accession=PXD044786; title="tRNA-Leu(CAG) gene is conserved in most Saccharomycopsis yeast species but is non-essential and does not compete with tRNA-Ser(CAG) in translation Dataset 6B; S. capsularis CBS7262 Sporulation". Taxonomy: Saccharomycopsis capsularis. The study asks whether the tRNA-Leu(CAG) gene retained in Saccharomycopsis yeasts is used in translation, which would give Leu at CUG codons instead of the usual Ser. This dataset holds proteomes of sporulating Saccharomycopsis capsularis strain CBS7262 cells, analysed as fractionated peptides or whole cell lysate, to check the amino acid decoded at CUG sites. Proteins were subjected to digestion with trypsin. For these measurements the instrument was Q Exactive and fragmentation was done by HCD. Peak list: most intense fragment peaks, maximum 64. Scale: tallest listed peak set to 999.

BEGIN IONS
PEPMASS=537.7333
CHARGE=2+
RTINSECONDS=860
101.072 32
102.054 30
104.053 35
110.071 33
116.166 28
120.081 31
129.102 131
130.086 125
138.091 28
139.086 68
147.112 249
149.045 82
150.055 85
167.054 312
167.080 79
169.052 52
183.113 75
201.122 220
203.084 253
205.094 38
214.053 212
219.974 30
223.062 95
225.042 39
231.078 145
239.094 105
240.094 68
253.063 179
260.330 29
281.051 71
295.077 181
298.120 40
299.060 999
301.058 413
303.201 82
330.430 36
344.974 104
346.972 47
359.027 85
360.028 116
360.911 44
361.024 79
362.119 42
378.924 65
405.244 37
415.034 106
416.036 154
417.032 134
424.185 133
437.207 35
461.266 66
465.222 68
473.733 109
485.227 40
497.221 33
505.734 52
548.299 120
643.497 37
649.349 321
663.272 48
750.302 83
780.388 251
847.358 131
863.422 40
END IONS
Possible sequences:
* M(+15.99)M(+15.99)MTSGTGVK: 99%
Precursor error: -3.2 ppm
Matched intensity: 25%
Backbone bonds with an ion: 6 of 9
Measured neutral mass: 1073.452 Da
Assignments: 147.112 = y1, 303.201 = y3, 461.266 = y5, 548.299 = y6, 649.349 = y7, 780.388 = y8, 295.077 = b2, 129.102 = y1-18, 130.086 = y1-17, 863.422 = y9-64, 231.078 = b2-64, 362.119 = b3-64, 505.734 = prec-64^2+, 104.053 = imm M